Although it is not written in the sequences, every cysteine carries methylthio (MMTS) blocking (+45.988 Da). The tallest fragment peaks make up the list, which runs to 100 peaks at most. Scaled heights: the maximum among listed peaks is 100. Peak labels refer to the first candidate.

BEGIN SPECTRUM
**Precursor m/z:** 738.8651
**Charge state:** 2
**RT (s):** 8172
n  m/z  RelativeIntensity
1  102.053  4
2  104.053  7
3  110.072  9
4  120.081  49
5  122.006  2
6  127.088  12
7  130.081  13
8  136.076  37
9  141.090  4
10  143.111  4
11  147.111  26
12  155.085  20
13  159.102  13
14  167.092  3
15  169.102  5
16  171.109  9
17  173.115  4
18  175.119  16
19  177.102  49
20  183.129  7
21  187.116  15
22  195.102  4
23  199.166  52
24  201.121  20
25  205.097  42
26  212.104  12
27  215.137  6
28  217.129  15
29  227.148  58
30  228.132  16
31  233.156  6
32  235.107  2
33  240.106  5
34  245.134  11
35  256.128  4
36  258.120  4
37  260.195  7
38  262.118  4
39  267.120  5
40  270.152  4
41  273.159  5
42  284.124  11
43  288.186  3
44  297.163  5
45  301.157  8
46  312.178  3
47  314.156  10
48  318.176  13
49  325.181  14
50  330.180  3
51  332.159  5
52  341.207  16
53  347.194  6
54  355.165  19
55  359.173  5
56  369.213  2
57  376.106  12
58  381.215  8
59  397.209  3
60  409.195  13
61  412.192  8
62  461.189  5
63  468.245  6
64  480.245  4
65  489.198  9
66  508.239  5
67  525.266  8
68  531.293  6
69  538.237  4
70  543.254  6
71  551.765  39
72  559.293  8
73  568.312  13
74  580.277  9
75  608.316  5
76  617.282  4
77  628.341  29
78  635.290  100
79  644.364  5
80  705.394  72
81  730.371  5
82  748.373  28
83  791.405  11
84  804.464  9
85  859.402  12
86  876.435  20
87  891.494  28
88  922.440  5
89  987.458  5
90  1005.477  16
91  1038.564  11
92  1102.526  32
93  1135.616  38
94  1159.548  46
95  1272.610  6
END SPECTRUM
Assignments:
147.111: y1
260.195: y2
409.195: y3
538.237: y4
635.290: y5
748.373: y6
876.435: y7
1005.477: y8
1102.526: y9
551.765: y9++
1159.548: y10
580.277: y10++
205.097: b2
318.176: b3
617.282: y5-H2O
730.371: y6-H2O
859.402: y7-NH3
987.458: y8-H2O
543.254: y9-NH3++
177.102: a2
284.124: int GPE
397.209: int LGPE
468.245: int PEQL
120.081: Imm-F
Best candidate: GFLGPEQLPECLK
Confidence: 0.99
Formula: C66H105N15O19S2 | Precursor error: +0.3 ppm | Backbone bonds with an ion: 11 of 12 | Protein: Malate dehydrogenase (MDH2, E1BVT3) | Measured neutral mass: 1475.716 Da | Residues whose order the peaks leave open: G1-F2
Likely co-fragmented peptide: LLNPFSVPNLYAK (2+, m/z 738.42): y3 381.215, y6 705.394, y7 804.464, y8 891.494, y9 1038.564, y10 1135.616

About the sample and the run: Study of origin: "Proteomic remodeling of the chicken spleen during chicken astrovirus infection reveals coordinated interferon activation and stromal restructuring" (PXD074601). Derived from Gallus gallus. Sample conditions: strain: specific-pathogen-free White Leghorn; material: spleen; time: 4 days post-infection. enzyme=trypsin. Acquisition instrument: Q Exactive.